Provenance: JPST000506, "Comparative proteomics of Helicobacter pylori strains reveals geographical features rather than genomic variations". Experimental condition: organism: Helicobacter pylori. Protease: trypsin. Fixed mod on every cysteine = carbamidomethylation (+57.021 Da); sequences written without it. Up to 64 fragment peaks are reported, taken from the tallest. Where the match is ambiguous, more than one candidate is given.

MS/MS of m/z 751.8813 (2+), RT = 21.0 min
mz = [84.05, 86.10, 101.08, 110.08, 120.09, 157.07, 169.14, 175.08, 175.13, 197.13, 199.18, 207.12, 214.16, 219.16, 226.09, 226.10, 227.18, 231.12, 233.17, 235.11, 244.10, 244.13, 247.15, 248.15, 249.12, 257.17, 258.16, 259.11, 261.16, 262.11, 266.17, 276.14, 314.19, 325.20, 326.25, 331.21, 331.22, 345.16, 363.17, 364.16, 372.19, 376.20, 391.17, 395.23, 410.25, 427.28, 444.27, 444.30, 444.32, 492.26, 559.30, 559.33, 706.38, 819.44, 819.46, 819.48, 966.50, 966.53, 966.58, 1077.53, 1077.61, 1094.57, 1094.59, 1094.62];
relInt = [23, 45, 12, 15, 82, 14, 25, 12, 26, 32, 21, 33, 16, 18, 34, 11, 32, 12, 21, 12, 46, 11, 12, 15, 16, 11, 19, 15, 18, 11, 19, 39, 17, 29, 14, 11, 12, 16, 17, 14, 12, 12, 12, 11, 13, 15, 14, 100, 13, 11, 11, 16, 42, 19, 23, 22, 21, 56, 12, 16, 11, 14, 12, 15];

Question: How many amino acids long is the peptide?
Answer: Length: 13 residues.

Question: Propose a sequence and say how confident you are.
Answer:
  SSSFQFLFDLGVR (99%)

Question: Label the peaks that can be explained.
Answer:
262.11 b3
314.19 y3-17
331.21 y3
391.17 b4-18
410.25 y7^2
444.30 y4
559.33 y5
706.38 y6
819.46 y7
966.53 y8
1094.59 y9